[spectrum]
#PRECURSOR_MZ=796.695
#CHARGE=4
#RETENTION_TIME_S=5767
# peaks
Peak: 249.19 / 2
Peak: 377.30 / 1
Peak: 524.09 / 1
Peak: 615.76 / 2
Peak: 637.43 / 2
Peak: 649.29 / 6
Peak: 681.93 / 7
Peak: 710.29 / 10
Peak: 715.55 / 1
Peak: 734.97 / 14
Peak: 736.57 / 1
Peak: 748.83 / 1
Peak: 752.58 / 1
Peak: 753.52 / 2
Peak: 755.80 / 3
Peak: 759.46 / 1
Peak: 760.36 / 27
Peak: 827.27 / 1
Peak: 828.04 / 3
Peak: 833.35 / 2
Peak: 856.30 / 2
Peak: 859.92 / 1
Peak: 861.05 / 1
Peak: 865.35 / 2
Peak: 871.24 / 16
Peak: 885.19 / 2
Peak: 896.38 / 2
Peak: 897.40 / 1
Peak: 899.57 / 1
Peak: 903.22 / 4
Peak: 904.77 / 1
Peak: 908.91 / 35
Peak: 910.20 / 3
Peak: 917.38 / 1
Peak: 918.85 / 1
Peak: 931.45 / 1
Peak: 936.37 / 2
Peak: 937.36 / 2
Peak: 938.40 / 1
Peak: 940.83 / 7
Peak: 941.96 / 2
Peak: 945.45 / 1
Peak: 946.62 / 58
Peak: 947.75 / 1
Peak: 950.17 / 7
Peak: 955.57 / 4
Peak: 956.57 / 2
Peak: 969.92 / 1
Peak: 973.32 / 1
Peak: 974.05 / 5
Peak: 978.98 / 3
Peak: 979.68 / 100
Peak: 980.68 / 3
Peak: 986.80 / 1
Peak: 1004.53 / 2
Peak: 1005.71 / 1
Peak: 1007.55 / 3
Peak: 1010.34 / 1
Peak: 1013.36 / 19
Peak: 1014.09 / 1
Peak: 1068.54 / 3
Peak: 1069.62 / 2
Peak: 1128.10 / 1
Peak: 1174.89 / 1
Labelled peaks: 249.19 (y2), 1004.53 (b9), 979.68 (b27 3+), 871.24 (b24 3+ or y8), 946.62 (y26 3+ or b26 3+), 1005.71 (b9 13C)
First choice: FSILQTKVSPGQKQC(+57.02)IRGINGPSILLVTE - high
Calculated monoisotopic mass: 3182.7486 Da; Explained intensity: 45%; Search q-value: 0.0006; From protein: Mannose-6-phosphate isomerase (pmi40, O43014); Residues: 337-365

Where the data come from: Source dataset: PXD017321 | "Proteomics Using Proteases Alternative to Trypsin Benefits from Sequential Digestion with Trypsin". Taxonomy: Schizosaccharomyces pombe OY26. Precursors were fragmented using CID; instrument: LTQ Orbitrap Elite. Fragment m/z values are accurate only to about 0.5.